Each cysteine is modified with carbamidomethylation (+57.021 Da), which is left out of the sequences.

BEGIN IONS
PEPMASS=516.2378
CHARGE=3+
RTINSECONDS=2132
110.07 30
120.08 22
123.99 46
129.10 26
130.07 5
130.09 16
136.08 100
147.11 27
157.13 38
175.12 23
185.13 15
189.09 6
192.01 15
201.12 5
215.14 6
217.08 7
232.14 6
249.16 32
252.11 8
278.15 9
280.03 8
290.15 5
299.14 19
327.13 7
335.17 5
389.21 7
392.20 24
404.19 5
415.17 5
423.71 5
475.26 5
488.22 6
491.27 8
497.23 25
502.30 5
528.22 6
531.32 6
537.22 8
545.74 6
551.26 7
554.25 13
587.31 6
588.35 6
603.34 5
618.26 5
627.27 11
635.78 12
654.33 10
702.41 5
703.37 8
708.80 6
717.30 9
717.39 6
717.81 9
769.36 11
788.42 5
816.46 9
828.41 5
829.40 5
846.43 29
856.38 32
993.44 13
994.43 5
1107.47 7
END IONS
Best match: IYYNHSDYVGGMK (confidence 99%)
Molecular formula: C70H99N17O21S | Theoretical neutral mass: 1545.6922 Da | Error: -0.4 ppm | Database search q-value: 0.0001 | Precursor neutral mass: 1545.692 Da
Interpreted peaks:
ion	m/z
y1+	147.11
y2+	278.15
y3+	335.17
y4+	392.20
y5+	491.27
y6+	654.33
y7+	769.36
y8+	856.38
y9+	993.44
y9++	497.23
y10+	1107.47
y11++	635.78
y12++	717.30
b4+	554.25
y1-H2O+	129.10
y1-NH3+	130.09
y9-H2O++	488.22
y10-NH3++	545.74
y11-NH3++	627.27
y12-NH3++	708.80
a2+	249.16
internal NH	252.11
internal YY-CO	299.14
internal YY	327.13
internal YNH	415.17
imm(H)	110.07
imm(Y)	136.08

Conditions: The sample: organism: human gut metagenome; material: feces; clinical group: healthy; extract: protein fraction from sequential DNA/RNA/protein extraction, in-gel tryptic digest. The digesting enzyme was trypsin. The data come from Q Exactive HF.